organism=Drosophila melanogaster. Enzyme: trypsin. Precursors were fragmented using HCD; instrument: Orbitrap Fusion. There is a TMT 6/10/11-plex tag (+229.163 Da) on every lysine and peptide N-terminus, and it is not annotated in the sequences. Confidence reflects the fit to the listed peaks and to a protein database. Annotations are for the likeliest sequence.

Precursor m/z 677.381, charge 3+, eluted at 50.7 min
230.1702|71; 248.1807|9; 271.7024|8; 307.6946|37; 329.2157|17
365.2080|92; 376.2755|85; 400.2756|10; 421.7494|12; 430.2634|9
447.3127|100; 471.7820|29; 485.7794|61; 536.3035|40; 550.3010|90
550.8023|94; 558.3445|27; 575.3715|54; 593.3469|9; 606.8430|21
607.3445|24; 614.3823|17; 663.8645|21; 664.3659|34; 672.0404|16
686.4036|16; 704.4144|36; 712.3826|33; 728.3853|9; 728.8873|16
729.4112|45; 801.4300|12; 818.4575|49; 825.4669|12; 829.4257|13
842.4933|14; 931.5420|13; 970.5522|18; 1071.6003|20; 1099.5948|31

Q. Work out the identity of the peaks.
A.
intact tag 230.17
b3++ 307.69
b4++ 365.21
y1 376.28
b5++ 421.75
y2 447.31
b6++ 485.78
b7++ 550.30
b7++ isotope 550.80
y3-NH3 558.34
y3 575.37
b8++ 606.84
b8++ isotope 607.34
b3 614.38
b9++ 663.86
b9++ isotope 664.37
y4-H2O 686.40
y4 704.41
b4-NH3 712.38
b10++ 728.39
b4 729.41
y5-NH3 801.43
y5 818.46
b5-NH3 825.47
b5 842.49
y6 931.54
b6 970.55
a7 1071.60
b7 1099.59

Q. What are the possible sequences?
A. RLDDLQELNEQAK
Probability: 99%
Not ruled out: -

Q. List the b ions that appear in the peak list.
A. b3, b4, b5, b6, b7, b8, b9 and b10.

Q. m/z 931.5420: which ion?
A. The ion observed at m/z 931.5420 is y6. It represents the last 6 residues (LNEQAK), charge 1+.

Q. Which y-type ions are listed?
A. y1, y2, y3, y4, y5 and y6.

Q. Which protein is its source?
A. Nuclear pore complex protein Nup214 (Nup214, Q9W1X4), residues 649 to 661.